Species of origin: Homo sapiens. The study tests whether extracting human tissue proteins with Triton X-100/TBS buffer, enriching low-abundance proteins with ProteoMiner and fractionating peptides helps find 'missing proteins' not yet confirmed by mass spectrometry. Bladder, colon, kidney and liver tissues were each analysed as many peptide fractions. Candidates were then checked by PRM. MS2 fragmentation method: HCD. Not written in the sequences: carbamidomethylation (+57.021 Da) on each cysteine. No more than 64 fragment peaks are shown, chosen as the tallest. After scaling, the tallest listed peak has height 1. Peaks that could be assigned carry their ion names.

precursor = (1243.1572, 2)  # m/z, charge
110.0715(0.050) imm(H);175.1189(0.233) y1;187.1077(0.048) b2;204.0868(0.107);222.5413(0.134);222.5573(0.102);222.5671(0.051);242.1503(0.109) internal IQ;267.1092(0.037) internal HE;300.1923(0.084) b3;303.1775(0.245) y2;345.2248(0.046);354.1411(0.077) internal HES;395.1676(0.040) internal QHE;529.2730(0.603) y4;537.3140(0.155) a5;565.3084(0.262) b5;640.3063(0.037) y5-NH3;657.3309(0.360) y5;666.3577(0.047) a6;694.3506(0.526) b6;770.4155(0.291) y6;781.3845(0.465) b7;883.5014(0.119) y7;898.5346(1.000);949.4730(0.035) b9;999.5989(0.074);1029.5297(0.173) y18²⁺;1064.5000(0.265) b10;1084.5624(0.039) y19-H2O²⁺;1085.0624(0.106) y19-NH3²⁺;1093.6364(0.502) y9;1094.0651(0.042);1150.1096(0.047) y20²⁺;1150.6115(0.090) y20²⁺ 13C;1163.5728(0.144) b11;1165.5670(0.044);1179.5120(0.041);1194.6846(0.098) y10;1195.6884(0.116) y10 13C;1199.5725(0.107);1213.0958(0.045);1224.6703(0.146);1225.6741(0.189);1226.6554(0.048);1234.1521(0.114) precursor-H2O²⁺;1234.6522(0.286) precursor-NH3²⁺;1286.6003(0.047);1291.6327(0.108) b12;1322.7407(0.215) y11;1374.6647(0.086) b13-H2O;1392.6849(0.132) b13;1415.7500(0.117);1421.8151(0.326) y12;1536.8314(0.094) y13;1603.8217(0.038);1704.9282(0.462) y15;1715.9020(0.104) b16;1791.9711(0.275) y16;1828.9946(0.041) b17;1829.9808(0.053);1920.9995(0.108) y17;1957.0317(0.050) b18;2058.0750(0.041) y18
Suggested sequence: SVIQHESPADVQTPLIIQPEQR
Probability correct: 0.99
Chemical formula: C108H177N31O36
Theoretical neutral mass: 2484.2973 Da
Mass error: +1.0 ppm
Taxon: Homo sapiens
Measured neutral mass: 2484.300 Da
Stretches of unproven order: S1-V2, P8-A9, P14-L15, P19-E20